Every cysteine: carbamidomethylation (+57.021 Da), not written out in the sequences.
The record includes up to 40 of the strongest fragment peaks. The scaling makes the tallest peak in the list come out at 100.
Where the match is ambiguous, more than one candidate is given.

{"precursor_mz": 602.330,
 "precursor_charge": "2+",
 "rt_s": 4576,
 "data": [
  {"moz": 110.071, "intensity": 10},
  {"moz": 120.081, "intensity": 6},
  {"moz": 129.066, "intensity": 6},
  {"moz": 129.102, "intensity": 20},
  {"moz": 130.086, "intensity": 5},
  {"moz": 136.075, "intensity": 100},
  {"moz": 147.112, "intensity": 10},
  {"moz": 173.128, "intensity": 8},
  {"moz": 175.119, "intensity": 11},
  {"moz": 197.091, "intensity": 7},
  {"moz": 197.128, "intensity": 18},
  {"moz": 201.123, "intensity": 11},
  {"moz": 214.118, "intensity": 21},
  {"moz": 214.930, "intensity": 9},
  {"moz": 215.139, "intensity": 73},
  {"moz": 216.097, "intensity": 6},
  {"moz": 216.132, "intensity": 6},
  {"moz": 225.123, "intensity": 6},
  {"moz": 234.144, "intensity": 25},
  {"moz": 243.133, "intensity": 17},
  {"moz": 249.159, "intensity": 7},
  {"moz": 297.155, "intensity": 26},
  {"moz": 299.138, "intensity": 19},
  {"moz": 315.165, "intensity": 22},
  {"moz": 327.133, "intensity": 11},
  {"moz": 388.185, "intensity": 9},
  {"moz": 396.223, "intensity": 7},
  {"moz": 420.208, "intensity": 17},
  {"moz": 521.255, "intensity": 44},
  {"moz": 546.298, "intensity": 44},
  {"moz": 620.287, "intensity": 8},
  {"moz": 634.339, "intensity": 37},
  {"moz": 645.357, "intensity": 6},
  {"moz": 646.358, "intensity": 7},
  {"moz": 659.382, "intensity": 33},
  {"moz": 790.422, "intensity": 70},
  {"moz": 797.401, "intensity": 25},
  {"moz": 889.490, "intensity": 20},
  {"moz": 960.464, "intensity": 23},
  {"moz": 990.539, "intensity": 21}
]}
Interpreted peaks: {"790.422": "y7", "546.298": "y5", "659.382": "y6", "297.155": "b3-H2O", "315.165": "b3", "990.539": "y9", "214.118": "b2", "889.490": "y8", "175.119": "y1", "197.091": "b2-NH3", "396.223": "b4-H2O"}
Top candidate: VNTVMIGTVNR, probability 99%
Bond coverage: 6 of 10 | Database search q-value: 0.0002

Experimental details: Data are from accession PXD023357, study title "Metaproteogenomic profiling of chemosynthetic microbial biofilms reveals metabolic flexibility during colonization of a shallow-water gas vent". Experimental condition: organism: microbial mat metagenome (Epsilon- and Gammaproteobacteria); material: filamentous microbial biofilm; setting: shallow-water marine gas vent, about 3 m depth; extract: total protein, Laemmli buffer and urea, in-gel trypsin digest; method: label-free nanoLC-MS/MS, C18, Q Exactive HF, data-dependent acquisition. Digest: trypsin.